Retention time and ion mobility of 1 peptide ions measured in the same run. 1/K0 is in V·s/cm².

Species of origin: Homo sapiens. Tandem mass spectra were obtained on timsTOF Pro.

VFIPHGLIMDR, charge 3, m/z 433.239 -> 1/K0 0.802, RT 59.2 min